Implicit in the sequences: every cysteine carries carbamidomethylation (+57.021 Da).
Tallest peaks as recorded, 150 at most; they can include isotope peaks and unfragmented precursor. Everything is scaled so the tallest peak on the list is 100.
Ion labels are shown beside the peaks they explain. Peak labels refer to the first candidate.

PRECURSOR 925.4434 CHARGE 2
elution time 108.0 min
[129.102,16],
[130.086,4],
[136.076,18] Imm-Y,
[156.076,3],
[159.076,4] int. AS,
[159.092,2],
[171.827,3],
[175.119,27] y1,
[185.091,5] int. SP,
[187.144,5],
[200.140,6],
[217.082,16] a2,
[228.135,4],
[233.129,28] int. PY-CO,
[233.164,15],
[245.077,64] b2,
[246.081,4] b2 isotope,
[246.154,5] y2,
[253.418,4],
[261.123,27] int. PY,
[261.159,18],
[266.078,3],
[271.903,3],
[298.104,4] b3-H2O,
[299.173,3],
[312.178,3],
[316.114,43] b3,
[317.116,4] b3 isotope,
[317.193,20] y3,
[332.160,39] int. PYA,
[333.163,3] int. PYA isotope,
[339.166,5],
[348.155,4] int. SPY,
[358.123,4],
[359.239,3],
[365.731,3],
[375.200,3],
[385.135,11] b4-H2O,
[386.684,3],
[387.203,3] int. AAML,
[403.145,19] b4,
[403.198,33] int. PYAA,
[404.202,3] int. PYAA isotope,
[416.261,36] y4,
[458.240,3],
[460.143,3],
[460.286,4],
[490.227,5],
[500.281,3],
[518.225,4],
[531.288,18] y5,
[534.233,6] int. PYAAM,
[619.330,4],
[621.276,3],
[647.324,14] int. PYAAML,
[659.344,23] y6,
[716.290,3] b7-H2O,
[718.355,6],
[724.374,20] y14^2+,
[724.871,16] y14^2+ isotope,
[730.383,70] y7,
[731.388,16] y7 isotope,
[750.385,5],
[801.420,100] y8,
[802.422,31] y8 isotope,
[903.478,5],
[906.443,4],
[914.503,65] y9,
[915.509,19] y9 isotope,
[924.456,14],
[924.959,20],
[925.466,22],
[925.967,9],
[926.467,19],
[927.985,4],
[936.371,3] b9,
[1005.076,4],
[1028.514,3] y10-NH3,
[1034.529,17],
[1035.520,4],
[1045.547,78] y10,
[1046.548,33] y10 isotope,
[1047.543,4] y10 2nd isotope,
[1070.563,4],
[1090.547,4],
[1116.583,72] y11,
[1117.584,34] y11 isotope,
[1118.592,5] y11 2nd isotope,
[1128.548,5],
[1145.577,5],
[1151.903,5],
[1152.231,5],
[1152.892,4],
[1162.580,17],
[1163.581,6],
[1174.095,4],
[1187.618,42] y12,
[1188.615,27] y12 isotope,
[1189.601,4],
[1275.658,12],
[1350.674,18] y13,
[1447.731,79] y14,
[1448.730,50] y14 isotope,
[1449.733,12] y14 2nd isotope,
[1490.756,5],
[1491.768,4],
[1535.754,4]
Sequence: DEASPYAAMLAAQDVAAR
How sure: firm
Runners-up: none close
Modifications: none
Calculated monoisotopic mass: 1848.8676 Da
Intensity explained: 78%
Bond coverage: 16 of 17
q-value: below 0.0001
Protein match: 40S ribosomal protein S14 (NEMVEDRAFT_v1g165664, A7S2J5)
Location: 69-86
Neutral mass: 1848.872 Da

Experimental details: Source organism: Nematostella vectensis. Protease used: trypsin. Which instrument and fragmentation? Q Exactive and HCD.